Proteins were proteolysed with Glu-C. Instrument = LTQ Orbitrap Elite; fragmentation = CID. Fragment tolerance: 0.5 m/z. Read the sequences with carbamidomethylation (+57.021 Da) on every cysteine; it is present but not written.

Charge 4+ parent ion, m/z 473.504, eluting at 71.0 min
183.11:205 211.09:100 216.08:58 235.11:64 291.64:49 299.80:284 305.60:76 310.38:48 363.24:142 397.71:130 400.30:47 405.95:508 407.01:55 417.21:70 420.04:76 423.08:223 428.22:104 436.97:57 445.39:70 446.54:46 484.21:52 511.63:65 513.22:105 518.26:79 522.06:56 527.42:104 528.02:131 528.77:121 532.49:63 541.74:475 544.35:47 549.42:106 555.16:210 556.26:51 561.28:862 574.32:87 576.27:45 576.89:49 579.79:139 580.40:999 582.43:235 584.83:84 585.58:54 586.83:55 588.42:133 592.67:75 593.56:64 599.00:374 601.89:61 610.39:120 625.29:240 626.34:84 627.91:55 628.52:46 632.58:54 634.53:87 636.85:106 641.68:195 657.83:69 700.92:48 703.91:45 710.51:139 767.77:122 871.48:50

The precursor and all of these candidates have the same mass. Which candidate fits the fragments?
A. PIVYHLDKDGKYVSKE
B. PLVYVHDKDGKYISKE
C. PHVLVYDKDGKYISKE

A. b and y ions matched to peaks: 19 for A, 9 for B and 6 for C.

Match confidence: 99%
Annotation: y_7(2+) = 405.95, b_9(2+) = 541.74, y_15(3+) = 599.00, y_5 = 625.29, a_5 or b_15(3+) = 582.43, b_11(3+) = 423.08, a_2 = 183.11, y_11(2+) = 641.68, y_3 = 363.24, b_5 = 610.39, y_11(3+) = 428.22, y_9(2+) = 527.42, b_2 = 211.09, y_5 13C = 626.34, y_10(2+) = 584.83, b_3 = 310.38